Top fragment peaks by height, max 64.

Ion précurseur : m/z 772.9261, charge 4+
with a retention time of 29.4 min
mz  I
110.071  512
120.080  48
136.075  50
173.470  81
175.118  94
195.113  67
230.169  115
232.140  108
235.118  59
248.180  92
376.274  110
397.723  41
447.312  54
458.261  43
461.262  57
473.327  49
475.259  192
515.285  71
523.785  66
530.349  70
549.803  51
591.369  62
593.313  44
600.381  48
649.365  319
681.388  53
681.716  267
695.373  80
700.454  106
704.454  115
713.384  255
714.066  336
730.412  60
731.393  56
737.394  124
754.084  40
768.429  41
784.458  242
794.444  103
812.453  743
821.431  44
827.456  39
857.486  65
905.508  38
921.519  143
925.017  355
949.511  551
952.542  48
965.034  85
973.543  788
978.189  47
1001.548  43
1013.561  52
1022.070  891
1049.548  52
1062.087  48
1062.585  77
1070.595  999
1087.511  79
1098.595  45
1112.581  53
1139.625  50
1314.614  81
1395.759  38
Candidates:
#1 [TMT6plex]-PMGPTVHPPPPVTRPEQALQELLAQR - 90%
PTMs: a TMT 6/10/11-plex tag on the N-terminus | Formula: C135[13C]4H227N38[15N]O38S | Calculated monoisotopic mass: 3087.6854 Da | Bond coverage: 12 of 25
Labelled peaks: y1 at 175.12 | y5 at 600.38 | y7 at 857.49 | y12 at 1395.76 | y16++ at 925.02 | y17++ at 973.54 | y17+++ at 649.37 | y18++ at 1022.07 | y18+++ at 681.72 | y19++ at 1070.60 | y19+++ at 714.07 | b2 at 458.26 | b3 at 515.29 | b5 at 713.38 | b6 at 812.45 | b7 at 949.51 | b7++ at 475.26 | b8++ at 523.79 | y17-NH3++ at 965.03 | y18-NH3++ at 1013.56 | y19-NH3++ at 1062.09 | b5-H2O at 695.37 | b6-H2O at 794.44 | a6 at 784.46 | a7 at 921.52 | precursor-H2O++++ at 768.43 | internal-PP at 195.11 | internal-HP at 235.12 | H immonium at 110.07 | cleaved tag at 230.17 | y19-NH3++ isotope at 1062.59

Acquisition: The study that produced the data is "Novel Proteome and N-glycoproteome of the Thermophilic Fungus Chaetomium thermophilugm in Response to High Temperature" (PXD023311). Derived from Thermochaetoides thermophila. The sample: strain: CGMCC 3.17990; material: mycelium; medium: CCM medium; time: 3 days growth; temperature: 30, 50 and 55 °C mixed in one TMT set; fraction: 5. The proteins had been digested by trypsin. Instrument: Q Exactive Plus; fragmentation: HCD.